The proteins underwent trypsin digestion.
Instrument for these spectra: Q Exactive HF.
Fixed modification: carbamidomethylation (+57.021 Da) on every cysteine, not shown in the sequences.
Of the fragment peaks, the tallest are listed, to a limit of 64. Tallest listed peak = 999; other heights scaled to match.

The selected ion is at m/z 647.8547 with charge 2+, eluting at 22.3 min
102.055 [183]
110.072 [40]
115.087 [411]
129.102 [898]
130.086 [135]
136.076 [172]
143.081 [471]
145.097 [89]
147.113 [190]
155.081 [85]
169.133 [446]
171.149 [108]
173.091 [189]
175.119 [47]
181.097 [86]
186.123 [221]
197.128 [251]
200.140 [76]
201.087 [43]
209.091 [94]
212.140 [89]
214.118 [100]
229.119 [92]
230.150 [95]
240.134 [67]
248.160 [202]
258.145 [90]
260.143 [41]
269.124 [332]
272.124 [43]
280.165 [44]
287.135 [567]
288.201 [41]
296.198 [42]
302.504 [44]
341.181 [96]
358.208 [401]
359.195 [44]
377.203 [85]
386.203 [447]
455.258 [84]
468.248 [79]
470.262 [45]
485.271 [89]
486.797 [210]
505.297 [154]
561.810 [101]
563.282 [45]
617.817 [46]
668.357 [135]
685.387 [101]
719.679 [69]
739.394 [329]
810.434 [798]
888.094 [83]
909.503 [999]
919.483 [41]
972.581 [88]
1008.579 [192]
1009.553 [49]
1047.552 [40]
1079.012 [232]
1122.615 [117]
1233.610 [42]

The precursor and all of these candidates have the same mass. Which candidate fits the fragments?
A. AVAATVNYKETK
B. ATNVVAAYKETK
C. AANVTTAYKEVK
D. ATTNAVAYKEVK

Pick B, ATNVVAAYKETK. Matched b and y ion counts: 6 for A, 17 for B, 3 for C and 4 for D.

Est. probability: 99%
Fragment annotation: imm(E) 102.055, AA-CO internal 115.087, y1-H2O+ 129.102, y1-NH3+ 130.086, imm(Y) 136.076, AA internal 143.081, a2+ 145.097, y1+ 147.113, b2-H2O+ 155.081, b2+ 173.091, NV-CO internal 186.123, NV internal 214.118, y2-H2O+ 230.150, KE-H2O internal 240.134, y2+ 248.160, KE internal 258.145, b3-H2O+ 269.124, b3+ 287.135, a4+ 358.208, y3-H2O+ 359.195, y3+ 377.203, b4+ 386.203, y8++ 455.258, b5-NH3+ 468.248, b5+ 485.271, y4+ 505.297, y10++ 561.810, y5+ 668.357, y6+ 739.394, y7+ 810.434, y8+ 909.503, y9+ 1008.579, b10+ 1047.552, y10+ 1122.615